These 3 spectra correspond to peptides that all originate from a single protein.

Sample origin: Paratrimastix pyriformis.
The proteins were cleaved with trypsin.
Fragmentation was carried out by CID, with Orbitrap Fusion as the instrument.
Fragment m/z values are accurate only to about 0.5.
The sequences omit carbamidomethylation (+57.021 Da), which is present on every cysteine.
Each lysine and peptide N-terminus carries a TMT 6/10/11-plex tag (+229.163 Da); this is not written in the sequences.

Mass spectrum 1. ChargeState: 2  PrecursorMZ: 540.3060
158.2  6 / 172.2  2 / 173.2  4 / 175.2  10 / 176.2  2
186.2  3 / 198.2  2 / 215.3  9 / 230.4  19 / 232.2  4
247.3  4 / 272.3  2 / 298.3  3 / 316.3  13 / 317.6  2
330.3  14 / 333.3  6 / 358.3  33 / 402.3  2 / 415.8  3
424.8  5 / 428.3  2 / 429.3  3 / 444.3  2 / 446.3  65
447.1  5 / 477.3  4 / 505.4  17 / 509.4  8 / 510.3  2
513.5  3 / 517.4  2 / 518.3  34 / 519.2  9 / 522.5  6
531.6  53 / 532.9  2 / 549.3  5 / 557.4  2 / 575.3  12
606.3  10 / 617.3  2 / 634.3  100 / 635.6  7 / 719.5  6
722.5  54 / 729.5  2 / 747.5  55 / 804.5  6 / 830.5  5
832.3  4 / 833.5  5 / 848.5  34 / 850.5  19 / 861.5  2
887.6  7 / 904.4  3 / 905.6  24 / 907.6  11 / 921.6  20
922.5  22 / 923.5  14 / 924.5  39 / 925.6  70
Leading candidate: QFEITGR, 0.99
Marked peaks: {"y1": 175.2, "y2": 232.2, "y3": 333.3, "y4": 446.3, "y5": 575.3, "y6": 722.5, "b1": 358.3, "b2": 505.4, "b3": 634.3, "b4": 747.5, "b5": 848.5, "b6": 905.6, "y1-17": 158.2, "y3-17": 316.3, "y4-18": 428.3, "y4-17": 429.3, "y5-18": 557.4, "b3-17": 617.3, "b4-18": 729.5, "b5-18": 830.5, "b6-18": 887.6, "a1": 330.3, "a2": 477.3, "a3": 606.3, "a4": 719.5, "precursor-18^2": 531.6, "y4+i": 447.1}

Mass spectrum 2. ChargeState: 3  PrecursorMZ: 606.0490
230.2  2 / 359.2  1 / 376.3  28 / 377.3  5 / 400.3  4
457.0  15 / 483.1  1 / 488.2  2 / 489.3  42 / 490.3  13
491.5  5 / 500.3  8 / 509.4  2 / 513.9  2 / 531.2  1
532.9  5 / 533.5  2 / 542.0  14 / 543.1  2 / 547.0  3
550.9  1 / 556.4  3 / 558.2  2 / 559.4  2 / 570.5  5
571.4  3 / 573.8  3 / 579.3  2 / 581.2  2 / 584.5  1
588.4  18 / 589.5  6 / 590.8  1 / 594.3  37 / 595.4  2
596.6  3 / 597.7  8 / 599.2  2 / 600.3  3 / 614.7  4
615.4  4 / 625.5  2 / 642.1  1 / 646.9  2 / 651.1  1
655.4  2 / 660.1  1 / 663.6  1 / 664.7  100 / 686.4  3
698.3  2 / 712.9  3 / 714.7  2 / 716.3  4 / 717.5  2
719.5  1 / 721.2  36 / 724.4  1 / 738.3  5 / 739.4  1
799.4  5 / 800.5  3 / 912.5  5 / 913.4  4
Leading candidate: QSIQILSTQVLK, 0.99
Marked peaks: {"y1": 376.3, "y2": 489.3, "y3": 588.4, "y4": 716.3, "b5": 799.4, "b6": 912.5, "b6^2": 457.0, "b9^2": 614.7, "b10^2": 664.7, "b11^2": 721.2, "b8-18^2": 542.0, "b7^2 or y7-18^2": 500.3, "y1+i": 377.3, "y2+i": 490.3, "y3+i": 589.5, "y4+i": 717.5, "b6+i": 913.4}

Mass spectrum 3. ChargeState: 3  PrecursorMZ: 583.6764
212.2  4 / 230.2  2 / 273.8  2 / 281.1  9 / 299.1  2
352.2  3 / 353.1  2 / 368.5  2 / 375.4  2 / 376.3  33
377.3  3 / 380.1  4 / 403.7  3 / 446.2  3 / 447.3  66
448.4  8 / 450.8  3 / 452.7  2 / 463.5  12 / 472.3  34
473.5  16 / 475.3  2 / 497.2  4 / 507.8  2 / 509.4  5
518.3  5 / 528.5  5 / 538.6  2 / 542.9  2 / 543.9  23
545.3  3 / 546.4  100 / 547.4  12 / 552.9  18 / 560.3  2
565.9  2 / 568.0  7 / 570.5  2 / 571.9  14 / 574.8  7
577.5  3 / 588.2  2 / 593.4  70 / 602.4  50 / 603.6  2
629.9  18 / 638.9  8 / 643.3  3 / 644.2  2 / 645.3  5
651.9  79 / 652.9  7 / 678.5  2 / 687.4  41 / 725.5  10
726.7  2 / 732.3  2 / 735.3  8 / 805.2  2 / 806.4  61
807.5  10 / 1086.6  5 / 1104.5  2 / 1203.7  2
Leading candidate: MNIFAPNSVVAK, 0.99
Marked peaks: {"y1": 376.3, "y2": 447.3, "y3": 546.4, "y4": 645.3, "y5": 732.3, "y7^2": 472.3, "y8^2": 507.8, "b2": 475.3, "b3": 588.2, "b4": 735.3, "b5": 806.4, "b7^2": 509.4, "b8": 1104.5, "b8^2": 552.9, "b9": 1203.7, "b9^2": 602.4, "b10^2": 651.9, "b11^2": 687.4, "y3-18": 528.5, "y7-18^2": 463.5, "b8-18": 1086.6, "b8-18^2": 543.9, "b9-18^2": 593.4, "y1+i": 377.3, "y2+i": 448.4, "y3+i": 547.4, "b5+i": 807.5}

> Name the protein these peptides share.
60S ribosomal protein L18a (PAPYR_6973, A0ABQ8UL49).

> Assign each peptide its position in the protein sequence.
QFEITGR (4-10), MNIFAPNSVVAK (25-36), QSIQILSTQVLK (117-128).

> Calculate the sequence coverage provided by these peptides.
18% of the protein: 31 of 174 residues.